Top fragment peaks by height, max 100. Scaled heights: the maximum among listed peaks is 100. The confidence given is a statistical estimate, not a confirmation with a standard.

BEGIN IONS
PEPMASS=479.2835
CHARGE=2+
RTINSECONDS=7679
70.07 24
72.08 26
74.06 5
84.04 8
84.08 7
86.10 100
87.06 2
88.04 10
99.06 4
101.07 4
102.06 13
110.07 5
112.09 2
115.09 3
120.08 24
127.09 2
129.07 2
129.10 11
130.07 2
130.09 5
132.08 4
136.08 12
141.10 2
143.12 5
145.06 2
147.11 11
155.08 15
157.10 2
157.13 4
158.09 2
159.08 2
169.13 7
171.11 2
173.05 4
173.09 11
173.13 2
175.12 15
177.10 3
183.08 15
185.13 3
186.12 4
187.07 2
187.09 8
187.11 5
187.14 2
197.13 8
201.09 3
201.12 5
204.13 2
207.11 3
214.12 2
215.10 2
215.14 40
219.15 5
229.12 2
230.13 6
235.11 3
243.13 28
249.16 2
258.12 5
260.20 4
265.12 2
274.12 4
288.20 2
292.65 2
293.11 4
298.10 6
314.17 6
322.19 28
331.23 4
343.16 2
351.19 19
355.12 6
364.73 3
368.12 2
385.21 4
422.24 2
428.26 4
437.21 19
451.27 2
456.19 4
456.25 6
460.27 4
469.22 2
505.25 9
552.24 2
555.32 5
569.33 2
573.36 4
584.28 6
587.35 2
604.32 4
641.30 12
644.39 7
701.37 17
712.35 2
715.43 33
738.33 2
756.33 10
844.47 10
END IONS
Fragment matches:
| m/z | ion |
|---|---|
| 147.11 | y1 +K |
| 260.20 | y2 +I |
| 331.23 | y3 +A |
| 460.27 | y4 +E |
| 573.36 | y5 +L |
| 644.39 | y6 +A |
| 715.43 | y7 +A |
| 844.47 | y8 +E |
| 243.13 | b2 +LE |
| 314.17 | b3 +A |
| 385.21 | b4 +A |
| 129.10 | y1-H2O |
| 130.09 | y1-NH3 |
| 215.14 | a2 |
| 84.04 | immonium E-H2O |
| 84.08 | immonium K-NH3 |
| 86.10 | immonium L/I |
| 102.06 | immonium E |
Potential peptides:
* LEAALEAIK - 0.99
Modified residues: none
Chemical formula: C43H76N10O14
Explained intensity: 38%
Bond coverage: 8 of 8
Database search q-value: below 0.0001
Neutral mass: 956.552 Da
Residues the ladder does not order: none

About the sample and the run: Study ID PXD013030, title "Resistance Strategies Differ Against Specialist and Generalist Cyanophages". Proteins were cut into peptides with trypsin. MS/MS on Q Exactive, fragmentation by HCD.